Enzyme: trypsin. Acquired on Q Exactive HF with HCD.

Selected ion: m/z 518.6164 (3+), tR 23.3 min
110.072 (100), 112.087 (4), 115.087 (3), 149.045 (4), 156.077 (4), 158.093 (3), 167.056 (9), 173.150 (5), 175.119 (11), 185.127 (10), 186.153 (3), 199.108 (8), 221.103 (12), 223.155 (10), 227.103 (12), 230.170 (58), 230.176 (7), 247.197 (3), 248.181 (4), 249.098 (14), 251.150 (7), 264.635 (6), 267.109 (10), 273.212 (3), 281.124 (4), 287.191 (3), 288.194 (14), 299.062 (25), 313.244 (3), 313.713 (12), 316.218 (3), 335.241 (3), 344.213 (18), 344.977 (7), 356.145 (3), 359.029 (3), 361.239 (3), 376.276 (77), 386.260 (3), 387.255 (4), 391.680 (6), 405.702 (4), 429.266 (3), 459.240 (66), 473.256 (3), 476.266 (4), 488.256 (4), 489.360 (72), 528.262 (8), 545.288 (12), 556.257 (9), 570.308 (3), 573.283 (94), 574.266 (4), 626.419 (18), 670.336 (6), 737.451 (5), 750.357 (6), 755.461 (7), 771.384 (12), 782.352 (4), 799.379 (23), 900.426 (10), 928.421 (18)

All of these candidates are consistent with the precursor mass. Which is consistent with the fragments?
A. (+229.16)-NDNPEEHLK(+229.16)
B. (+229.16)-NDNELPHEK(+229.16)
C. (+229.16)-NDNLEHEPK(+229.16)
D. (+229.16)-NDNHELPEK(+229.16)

(A)
Matched ions (b and y): 11 for A, 4 for B, 4 for C and 4 for D.

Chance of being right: 0.99
Annotation: [(110.072, "imm. H"), (573.283, "b3+"), (376.276, "y1+"), (489.360, "y2+"), (459.240, "b2+"), (230.170, "intact tag"), (799.379, "b5+"), (344.213, "b1+"), (928.421, "b6+"), (626.419, "y3+"), (249.098, "internal-EH-H2O"), (771.384, "a5+"), (545.288, "a3+"), (227.103, "internal-PE"), (313.713, "y3++"), (267.109, "internal-EH"), (900.426, "a6+"), (223.155, "internal-HL-CO"), (556.257, "b3-NH3+"), (199.108, "internal-PE-CO"), (755.461, "y4+"), (251.150, "internal-HL"), (670.336, "b4+"), (737.451, "y4-H2O+"), (782.352, "b5-NH3+"), (316.218, "a1+"), (356.145, "internal-PEE")]